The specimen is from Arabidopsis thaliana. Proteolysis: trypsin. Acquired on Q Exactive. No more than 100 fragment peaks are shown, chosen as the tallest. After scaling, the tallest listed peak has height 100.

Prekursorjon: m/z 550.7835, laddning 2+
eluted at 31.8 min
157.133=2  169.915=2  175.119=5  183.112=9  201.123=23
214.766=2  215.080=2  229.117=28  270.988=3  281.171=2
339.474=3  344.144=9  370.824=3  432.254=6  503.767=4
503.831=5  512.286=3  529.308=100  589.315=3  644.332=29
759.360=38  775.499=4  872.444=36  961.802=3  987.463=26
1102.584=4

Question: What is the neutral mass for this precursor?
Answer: A neutral mass of 1099.552 Da follows from (m/z − 1.00728) × 2.

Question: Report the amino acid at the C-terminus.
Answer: Residue: arginine (R).

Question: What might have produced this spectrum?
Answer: LDLDDPSAVR
ID confidence: firm

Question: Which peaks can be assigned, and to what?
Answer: 175.119 = y1, 432.254 = y4, 529.308 = y5, 644.332 = y6, 759.360 = y7, 872.444 = y8, 987.463 = y9, 229.117 = b2, 512.286 = y5-NH3, 201.123 = a2, 344.144 = int(DLD)

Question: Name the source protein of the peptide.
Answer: Acetyl-CoA carboxylase 1 (ACC1, Q38970), residues 743 to 752 (not unique: other genes encoding it, 8).